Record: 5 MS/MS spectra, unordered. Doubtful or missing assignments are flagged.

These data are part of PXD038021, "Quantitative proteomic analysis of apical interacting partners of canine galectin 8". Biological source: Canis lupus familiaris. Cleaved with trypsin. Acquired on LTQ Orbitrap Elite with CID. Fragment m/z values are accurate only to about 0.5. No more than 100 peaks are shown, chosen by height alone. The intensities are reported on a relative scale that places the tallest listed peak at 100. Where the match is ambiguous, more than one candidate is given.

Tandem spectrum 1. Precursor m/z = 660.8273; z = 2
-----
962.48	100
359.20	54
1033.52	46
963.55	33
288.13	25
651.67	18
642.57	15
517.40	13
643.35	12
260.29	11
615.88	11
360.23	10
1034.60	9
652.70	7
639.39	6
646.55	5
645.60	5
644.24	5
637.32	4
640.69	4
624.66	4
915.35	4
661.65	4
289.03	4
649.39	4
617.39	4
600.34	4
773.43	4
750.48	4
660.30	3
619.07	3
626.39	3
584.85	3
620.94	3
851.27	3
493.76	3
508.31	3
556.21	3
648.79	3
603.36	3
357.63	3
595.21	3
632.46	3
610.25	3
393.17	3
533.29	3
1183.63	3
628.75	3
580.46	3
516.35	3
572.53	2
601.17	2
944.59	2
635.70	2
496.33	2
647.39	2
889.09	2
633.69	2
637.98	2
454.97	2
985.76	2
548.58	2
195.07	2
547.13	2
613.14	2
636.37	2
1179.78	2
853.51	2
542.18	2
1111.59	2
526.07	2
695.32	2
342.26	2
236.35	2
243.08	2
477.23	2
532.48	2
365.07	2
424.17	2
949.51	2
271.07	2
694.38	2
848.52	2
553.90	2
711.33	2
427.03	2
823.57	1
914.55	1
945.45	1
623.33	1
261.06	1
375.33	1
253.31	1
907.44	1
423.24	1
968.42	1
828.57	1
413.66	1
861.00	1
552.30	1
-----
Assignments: none
Rank 1: unassigned

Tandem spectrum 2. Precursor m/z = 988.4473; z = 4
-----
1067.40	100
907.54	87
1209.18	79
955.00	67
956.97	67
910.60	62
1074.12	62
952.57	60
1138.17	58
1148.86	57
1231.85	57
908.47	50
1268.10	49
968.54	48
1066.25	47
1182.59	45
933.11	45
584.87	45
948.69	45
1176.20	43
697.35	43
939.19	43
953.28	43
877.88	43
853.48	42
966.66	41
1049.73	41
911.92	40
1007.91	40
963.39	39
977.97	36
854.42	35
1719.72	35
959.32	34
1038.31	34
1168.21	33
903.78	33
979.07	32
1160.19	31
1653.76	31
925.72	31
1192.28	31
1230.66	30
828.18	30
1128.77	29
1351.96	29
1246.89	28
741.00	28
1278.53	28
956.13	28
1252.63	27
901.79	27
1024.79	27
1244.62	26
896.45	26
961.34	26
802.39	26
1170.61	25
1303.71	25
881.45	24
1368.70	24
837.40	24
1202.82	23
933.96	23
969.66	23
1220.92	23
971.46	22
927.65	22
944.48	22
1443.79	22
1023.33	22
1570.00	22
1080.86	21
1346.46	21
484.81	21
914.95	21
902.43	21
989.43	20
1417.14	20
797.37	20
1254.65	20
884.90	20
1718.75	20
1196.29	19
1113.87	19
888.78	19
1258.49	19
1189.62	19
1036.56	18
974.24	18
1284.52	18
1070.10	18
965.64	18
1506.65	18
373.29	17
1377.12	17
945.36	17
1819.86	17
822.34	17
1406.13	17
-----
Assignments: none
Rank 1: no peptide assigned

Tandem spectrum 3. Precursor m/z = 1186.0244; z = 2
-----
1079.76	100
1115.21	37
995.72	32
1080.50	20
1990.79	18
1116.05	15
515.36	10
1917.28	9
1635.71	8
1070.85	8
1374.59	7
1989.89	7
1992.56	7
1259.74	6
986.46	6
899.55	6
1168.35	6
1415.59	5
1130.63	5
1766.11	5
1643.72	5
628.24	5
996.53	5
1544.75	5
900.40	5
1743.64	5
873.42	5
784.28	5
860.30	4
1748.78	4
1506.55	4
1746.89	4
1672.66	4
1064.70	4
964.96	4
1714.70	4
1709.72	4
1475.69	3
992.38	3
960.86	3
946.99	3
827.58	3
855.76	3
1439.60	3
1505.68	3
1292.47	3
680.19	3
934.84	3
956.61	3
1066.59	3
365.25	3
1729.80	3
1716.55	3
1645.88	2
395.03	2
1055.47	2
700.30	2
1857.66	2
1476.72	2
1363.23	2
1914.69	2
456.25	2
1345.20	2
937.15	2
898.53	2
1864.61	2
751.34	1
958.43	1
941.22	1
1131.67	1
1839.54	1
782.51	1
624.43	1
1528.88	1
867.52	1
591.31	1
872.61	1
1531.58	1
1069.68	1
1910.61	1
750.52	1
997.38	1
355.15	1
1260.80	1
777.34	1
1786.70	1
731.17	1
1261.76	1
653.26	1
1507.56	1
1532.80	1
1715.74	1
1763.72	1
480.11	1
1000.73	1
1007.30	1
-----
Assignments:
* 515.36 = y5
* 628.24 = y6
* 827.58 = y8
* 956.61 = y9
* 1259.74 = y11
* 1374.59 = y12
* 1505.68 = y13
* 946.99 = y16^2+
* 1989.89 = y17
* 995.72 = y17^2+
* 1079.76 = y19^2+
* 1115.21 = y20^2+
* 1415.59 = b13
* 1544.75 = b14
* 1672.66 = b15
* 1743.64 = b16
* 1746.89 = y15-NH3
* 1260.80 = y11 13C
Rank 1: AAAPAPEEEMDE(me)C(cam)EQALAAEPK, likely, 70% or AAAPAPEEEMD(me)EC(cam)EQALAAEPK, long shot, 15%
The doubt is over which residue is modified.

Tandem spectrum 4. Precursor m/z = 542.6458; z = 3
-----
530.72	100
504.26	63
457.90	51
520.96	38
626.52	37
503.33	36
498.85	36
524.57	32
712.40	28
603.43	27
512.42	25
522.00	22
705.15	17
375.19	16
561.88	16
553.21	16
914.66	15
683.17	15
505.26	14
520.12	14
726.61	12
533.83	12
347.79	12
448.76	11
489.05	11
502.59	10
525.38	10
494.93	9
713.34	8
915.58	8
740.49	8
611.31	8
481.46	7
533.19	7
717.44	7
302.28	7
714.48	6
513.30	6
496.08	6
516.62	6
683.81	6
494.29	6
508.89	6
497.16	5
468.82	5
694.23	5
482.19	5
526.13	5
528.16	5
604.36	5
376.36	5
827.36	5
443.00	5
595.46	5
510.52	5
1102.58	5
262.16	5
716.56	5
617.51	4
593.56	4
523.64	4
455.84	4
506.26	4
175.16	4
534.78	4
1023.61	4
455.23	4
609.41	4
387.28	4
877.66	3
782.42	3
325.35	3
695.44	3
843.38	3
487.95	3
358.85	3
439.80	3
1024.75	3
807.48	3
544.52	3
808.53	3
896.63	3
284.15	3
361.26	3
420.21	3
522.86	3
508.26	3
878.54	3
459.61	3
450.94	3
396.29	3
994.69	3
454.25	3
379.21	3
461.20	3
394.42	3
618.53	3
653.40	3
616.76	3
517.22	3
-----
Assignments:
* 175.16 = y1
* 262.16 = y2
* 361.26 = y3
* 504.26 = y4
* 603.43 = y5
* 716.56 = y6
* 914.66 = y8
* 457.90 = y8^2+
* 1102.58 = y10
* 524.57 = b5
* 611.31 = b6
* 712.40 = b7
* 1023.61 = b10
* 512.42 = b10^2+
* 561.88 = b11^2+
* 683.17 = b13^2+
* 726.61 = b14^2+
* 705.15 = y13-H2O^2+
* 740.49 = y14-H2O^2+
* 347.79 = b7-H2O^2+
* 503.33 = b10-H2O^2+
* 505.26 = y4 13C
* 525.38 = b5 13C
* 604.36 = y5 13C
* 713.34 = b7 13C
* 915.58 = y8 13C
* 1024.75 = b10 13C
Rank 1: KAPQVSTPTLVE(me)VSR, long shot, 35%

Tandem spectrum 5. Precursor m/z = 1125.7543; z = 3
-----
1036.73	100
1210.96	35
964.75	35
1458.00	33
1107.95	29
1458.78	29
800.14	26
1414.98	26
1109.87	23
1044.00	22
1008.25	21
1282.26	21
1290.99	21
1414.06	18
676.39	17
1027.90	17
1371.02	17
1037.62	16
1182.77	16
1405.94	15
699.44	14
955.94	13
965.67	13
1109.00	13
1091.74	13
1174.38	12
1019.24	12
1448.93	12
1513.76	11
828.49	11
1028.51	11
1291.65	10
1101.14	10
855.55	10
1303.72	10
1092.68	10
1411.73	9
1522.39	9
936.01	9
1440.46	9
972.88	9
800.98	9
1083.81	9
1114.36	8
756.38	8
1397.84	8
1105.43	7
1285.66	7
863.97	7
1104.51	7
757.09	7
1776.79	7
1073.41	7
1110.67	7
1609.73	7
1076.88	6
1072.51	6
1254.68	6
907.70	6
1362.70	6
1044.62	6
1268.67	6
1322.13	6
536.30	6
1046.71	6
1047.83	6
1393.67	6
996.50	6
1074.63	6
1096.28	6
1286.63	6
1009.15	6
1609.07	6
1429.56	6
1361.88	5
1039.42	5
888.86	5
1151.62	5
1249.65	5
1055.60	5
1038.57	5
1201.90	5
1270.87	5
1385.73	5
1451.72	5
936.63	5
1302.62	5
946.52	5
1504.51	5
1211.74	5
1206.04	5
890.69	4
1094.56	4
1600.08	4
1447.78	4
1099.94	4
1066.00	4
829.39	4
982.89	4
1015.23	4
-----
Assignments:
* 536.30 = y5
* 699.44 = y6
* 828.49 = y7
* 1094.56 = y9
* 1151.62 = y10
* 936.63 = y17^2+
* 964.75 = y18^2+
* 1008.25 = y19^2+
* 1036.73 = y20^2+
* 1182.77 = y22^2+
* 1210.96 = y23^2+
* 1290.99 = y24^2+
* 1371.02 = y25^2+
* 1414.98 = y26^2+
* 1458.00 = y27^2+
* 1522.39 = y28^2+
* 1609.07 = y30^2+
* 1504.51 = b15
* 1776.79 = b18
* 888.86 = b18^2+
* 1206.04 = b24^2+
* 955.94 = y18-H2O^2+
* 1027.90 = y20-H2O^2+
* 1429.56 = b14-H2O
* 1411.73 = b27-H2O^2+
* 1448.93 = b28^2+ or y27-H2O^2+
* 829.39 = y7 13C
Rank 1: TGSSQSSC(cam)C(cam)GQYGSGGSQSC(cam)SNGQ(deam)HEYGSC(cam)GR, toss-up, 55% or TGSSQSSC(cam)C(cam)GQYGSGGSQSC(cam)SN(deam)GQHEYGSC(cam)GR, long shot, 35% or TGSSQSSC(cam)C(cam)GQYGSGGSQ(deam)SC(cam)SNGQHEYGSC(cam)GR, long shot, 5%
The doubt is over which residue is modified.